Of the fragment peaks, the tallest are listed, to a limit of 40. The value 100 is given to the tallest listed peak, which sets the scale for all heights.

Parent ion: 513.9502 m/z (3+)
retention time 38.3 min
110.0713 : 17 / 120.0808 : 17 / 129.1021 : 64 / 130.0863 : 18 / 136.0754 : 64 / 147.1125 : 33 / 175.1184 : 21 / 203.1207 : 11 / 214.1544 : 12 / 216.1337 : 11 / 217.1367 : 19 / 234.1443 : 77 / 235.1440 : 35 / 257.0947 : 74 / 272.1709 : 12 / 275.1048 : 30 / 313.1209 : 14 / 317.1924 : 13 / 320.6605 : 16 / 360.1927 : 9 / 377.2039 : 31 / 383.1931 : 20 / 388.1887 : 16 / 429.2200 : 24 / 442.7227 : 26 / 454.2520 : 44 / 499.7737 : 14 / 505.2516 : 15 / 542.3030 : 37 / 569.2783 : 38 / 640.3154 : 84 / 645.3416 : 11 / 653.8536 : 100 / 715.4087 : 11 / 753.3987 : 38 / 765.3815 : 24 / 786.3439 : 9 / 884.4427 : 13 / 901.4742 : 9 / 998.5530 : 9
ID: RNGTLPWLRPDSK 0.99
Mass error: -1.9 ppm
Intensity explained: 35%
Backbone bonds with an ion: 5 of 12
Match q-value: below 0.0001
Stretches of unproven order: R1-T4, P6-W7, L8-D11
Matched peaks:
129.1021 y1-H2O+
130.0863 y1-NH3+
147.1125 y1+
216.1337 y2-H2O+
234.1443 y2+
429.2200 b4+
499.7737 y8++
542.3030 b5+
645.3416 b11-NH3++
653.8536 b11++
715.4087 y6+

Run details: Sample from Homo sapiens. Sample details: strain: HEK293; material: cell lysate; extract: GFP-Trap affinity pull-down. Digestion protease: trypsin. Peptides were fragmented with HCD and the spectra were recorded on Q Exactive HF-X.